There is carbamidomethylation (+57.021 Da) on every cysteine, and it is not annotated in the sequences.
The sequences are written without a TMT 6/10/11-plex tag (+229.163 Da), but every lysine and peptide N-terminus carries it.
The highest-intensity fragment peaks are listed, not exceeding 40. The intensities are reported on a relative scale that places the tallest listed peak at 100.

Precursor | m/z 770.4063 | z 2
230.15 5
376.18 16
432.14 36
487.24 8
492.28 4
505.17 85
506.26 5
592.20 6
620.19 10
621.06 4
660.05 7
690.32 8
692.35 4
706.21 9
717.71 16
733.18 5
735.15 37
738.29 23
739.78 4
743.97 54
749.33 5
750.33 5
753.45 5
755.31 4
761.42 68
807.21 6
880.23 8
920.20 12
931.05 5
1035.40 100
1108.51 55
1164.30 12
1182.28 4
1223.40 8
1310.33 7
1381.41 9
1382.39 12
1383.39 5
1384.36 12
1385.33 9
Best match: SDGGNFLDEK (near certain)
Molecular formula: C61[13C]8H108N14[15N]2O23; Calculated mass: 1538.7982 Da; Precursor mass error: -0.1 ppm; Source protein: Testican-3 (Spock3, Q8BKV0); Location: 33-42; Protein's organism: Mus musculus
Annotation: 376.18 (y1+); 432.14 (b2+); 487.24 (y2-H2O+); 505.17 (y2+); 506.26 (y2+ M+1); 620.19 (y3+); 621.06 (y3+ M+1); 660.05 (b5+); 733.18 (y4+); 761.42 (precursor-H2O++); 807.21 (b6+); 880.23 (y5+); 920.20 (b7+); 1035.40 (b8+); 1108.51 (y8+); 1164.30 (b9+); 1223.40 (y9+)

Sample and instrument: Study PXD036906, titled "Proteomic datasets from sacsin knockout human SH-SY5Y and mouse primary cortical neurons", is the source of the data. The sample comes from Mus musculus. The enzyme used for digestion was trypsin. Spectra were acquired by CID fragmentation. Low-resolution MS/MS; allow 0.5 m/z on fragment masses.